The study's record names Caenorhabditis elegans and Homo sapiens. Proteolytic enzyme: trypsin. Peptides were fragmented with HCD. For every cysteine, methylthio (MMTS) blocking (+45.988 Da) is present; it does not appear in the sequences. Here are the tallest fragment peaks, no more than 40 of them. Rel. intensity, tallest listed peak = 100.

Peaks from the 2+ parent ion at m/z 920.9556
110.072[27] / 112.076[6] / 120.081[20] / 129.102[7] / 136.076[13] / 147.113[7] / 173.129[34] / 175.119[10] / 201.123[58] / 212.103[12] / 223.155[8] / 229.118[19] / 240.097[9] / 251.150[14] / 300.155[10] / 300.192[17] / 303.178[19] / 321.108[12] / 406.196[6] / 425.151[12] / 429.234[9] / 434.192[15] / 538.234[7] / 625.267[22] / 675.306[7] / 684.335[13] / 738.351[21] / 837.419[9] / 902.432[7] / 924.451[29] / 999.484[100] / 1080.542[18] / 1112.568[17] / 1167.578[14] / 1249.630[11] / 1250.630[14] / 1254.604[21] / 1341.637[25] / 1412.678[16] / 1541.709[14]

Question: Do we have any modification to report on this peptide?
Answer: No reportable modification.

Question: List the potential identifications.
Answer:
* SLVEASSSGVSVLSLCEK (prob. 99%)

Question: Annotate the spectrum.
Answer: 129.102 y1-H2O, 147.113 y1, 173.129 a2, 201.123 b2, 229.118 internal VE, 300.155 internal VEA, 300.192 b3, 425.151 y3, 429.234 b4, 538.234 y4, 625.267 y5, 738.351 y6, 837.419 y7, 924.451 y8, 1080.542 y10, 1167.578 y11, 1254.604 y12, 1341.637 y13, 1412.678 y14, 1541.709 y15

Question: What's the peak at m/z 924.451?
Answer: The peak at m/z 924.451 is the ion y8, which here means the last 8 residues (SVLSLCEK), charge 1+.

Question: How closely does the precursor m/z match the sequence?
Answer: The calculated m/z is 920.9552, so the error is +0.5 ppm.